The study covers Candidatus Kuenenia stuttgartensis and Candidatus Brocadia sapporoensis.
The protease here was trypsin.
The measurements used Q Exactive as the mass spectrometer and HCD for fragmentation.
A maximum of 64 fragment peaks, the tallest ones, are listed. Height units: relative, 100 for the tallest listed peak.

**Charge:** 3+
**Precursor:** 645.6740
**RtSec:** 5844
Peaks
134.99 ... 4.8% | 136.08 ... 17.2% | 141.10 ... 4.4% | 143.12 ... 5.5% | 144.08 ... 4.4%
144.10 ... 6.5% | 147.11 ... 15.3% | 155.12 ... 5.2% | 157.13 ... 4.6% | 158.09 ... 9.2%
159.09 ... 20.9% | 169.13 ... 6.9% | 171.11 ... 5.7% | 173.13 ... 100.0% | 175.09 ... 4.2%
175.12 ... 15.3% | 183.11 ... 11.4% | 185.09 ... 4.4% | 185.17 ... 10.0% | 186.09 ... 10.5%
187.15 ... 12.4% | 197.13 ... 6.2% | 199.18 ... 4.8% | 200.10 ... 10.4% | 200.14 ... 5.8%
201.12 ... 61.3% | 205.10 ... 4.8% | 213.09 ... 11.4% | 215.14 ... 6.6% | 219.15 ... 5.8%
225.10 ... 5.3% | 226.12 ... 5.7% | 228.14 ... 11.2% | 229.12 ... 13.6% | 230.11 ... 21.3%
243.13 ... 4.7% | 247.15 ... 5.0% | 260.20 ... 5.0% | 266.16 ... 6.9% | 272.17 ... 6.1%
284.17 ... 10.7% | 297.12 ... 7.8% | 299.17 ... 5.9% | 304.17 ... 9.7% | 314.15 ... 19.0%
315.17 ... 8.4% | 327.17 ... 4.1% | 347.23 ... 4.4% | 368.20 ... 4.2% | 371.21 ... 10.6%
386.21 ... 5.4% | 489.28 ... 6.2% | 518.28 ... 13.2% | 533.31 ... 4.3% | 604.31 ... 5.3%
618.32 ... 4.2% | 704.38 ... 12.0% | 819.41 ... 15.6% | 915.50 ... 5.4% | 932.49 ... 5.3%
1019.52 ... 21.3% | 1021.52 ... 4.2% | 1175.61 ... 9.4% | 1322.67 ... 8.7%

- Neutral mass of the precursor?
  In daltons, 1934.000, from (m/z − 1.00728) × 3.

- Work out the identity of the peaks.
  147.11 y1 +K, 284.17 y2 +H, 371.21 y3 +S, 518.28 y4 +F, 704.38 y6 +SV, 819.41 y7 +D, 932.49 y8 +I, 1019.52 y9 +S, 1175.61 y11 +GV, 1322.67 y12 +F, 201.12 b2 +SL, 315.17 b3 +N, 386.21 b4 +A, 266.16 y2-H2O, 183.11 b2-H2O, 368.20 b4-H2O, 173.13 a2, 158.09 int NA-CO, 186.09 int NA, 200.10 int AQ, 200.14 int LN-CO, 205.10 int FG, 219.15 int VF-CO, 225.10 int SH, 228.14 int LN, 229.12 int ID, 247.15 int VF, 299.17 int LNA, 304.17 int VFG, 314.15 int NAQ

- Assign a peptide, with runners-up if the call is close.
  SLNAQVFGVSIDSVFSHK
How sure: 0.99

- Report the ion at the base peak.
  It is a2 at m/z 173.13: the first 2 residues (SL), charge 1+, minus CO.

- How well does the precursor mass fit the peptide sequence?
  We calculate m/z 645.6705, so the error is +5.4 ppm.

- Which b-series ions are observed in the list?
  b2, b3 and b4.

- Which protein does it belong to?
  Alkyl hydroperoxide reductase C (kustc0541, Q1PVM6, Kuenenia stuttgartiensis), residues 68 to 85; it is shared, with other genes numbering 1.